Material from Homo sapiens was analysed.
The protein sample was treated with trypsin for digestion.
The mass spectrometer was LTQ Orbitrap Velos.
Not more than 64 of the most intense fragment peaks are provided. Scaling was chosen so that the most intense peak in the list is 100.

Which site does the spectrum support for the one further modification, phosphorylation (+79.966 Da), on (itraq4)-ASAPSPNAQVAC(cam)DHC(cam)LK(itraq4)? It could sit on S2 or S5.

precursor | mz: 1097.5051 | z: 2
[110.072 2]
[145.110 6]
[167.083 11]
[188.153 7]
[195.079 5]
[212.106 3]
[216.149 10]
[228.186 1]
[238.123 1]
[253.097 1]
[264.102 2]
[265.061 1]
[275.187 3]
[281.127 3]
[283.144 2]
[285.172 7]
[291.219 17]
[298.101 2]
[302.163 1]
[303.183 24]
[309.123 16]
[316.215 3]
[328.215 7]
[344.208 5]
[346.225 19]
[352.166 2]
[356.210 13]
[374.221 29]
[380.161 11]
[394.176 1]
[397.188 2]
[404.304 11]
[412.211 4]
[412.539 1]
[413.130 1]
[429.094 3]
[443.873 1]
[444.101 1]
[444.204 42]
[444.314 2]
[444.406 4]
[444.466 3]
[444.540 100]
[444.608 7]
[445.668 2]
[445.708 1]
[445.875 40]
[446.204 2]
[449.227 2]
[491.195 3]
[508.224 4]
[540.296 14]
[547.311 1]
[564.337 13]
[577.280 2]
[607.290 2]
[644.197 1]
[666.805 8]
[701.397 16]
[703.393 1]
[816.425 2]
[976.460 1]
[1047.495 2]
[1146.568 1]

There is a fit between b2+ at 303.183 and b3+ at 374.221 and S5, and none between b2+ at 303.183 and b3+ at 374.221 and S2. It is on S5, making the peptide (itraq4)-ASAPS(ph)PNAQVAC(cam)DHC(cam)LK(itraq4).

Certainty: 98%
Marked peaks: y1+ 291.219, y2+ 404.304, y3+ 564.337, y4+ 701.397, y5+ 816.425, y6+ 976.460, y7+ 1047.495, y8+ 1146.568, b1+ 216.149, b2+ 303.183, b3+ 374.221, y3-NH3+ 547.311, b2-H2O+ 285.172, b3-H2O+ 356.210, b5-H3PO4+ 540.296, a1+ 188.153, a2+ 275.187, a3+ 346.225, internal PNA 283.144, internal C(cam)DH 413.130, immonium H 110.072, whole tag 145.110